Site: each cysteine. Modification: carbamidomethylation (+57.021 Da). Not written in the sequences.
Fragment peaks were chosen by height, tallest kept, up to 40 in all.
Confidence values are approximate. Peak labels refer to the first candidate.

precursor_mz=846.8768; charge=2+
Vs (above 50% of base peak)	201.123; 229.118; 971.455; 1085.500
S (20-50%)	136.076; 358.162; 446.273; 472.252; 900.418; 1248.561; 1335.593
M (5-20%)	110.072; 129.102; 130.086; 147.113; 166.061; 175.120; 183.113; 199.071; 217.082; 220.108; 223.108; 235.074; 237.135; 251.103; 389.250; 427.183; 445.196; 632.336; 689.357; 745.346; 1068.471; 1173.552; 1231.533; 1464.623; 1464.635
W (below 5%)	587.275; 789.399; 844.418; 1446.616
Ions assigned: 147.113 y1 +K, 389.250 y4 +GGK, 446.273 y5 +G, 632.336 y7 +GE, 689.357 y8 +G, 900.418 y11 +N[Ammonia-loss]GG, 971.455 y12 +A, 1085.500 y13 +N, 1248.561 y14 +Y, 1335.593 y15 +S, 1464.635 y16 +E, 229.118 b2 +DL, 358.162 b3 +E, 445.196 b4 +S, 129.102 y1-H2O, 130.086 y1-NH3, 1068.471 y13-NH3, 1231.533 y14-NH3, 1446.616 y16-H2O, 427.183 b4-H2O, 201.123 a2, 199.071 int(ES-H2O), 217.082 int(ES), 223.108 int(SY-CO), 251.103 int(SY), 136.076 imm. Y
Proposed peptide: DLESYNAN[Ammonia-loss]GGGGEGGGKK
Assignment confidence: medium, 70%

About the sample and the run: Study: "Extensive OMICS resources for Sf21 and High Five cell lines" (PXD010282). The study's record names Spodoptera frugiperda and Trichoplusia ni. Proteolysis was carried out with trypsin. These are deconvoluted peaks, so an ion of higher charge, the precursor included, can appear at its 1+ m/z.